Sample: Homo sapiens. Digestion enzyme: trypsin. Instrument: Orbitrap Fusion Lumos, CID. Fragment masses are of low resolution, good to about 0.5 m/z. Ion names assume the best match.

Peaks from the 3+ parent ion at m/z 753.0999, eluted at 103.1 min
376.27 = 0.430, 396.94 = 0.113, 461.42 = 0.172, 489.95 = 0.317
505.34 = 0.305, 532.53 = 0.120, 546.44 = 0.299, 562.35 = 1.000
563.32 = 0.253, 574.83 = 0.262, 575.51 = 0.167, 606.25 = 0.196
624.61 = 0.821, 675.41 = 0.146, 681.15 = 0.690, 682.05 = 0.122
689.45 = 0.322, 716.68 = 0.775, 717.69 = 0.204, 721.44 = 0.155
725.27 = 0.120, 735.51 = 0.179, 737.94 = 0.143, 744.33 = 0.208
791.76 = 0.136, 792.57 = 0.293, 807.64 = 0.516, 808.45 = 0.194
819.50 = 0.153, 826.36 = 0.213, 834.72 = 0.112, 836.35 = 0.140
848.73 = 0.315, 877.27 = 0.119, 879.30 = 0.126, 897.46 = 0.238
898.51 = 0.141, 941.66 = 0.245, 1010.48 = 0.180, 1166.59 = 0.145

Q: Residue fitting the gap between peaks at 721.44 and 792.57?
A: The residue mass of alanine (A) is 71.04, which matches the gap of 71.13.

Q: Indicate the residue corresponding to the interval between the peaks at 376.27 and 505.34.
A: Spacing 129.07 -> glutamate (E), residue mass 129.04.

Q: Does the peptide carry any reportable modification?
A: Yes (a TMT 6/10/11-plex tag on the N-terminus, trioxidation on C14 and a TMT 6/10/11-plex tag on K18).

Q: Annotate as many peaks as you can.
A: 376.27 y1+, 505.34 y2+, 562.35 y3+, 675.41 y4+, 826.36 y5+, 897.46 y6+, 1010.48 y7+, 1166.59 y9+, 721.44 b5+, 792.57 b6+, 396.94 b6++, 461.42 b7++, 489.95 b8++, 546.44 b9++, 624.61 b11++, 681.15 b12++, 716.68 b13++, 848.73 b15++, 877.27 b16++, 941.66 b17++, 574.83 b10++ or y9-H2O++, 563.32 y3+ M+1, 898.51 y6+ M+1

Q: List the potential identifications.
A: (tmt)-VAHALAEGLGVIAC(triox)IGEK(tmt)
Conf.: 90%

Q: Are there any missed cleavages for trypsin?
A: No.

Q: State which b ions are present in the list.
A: b5, b6, b7, b8, b9, b11, b12, b13, b15, b16 and b17.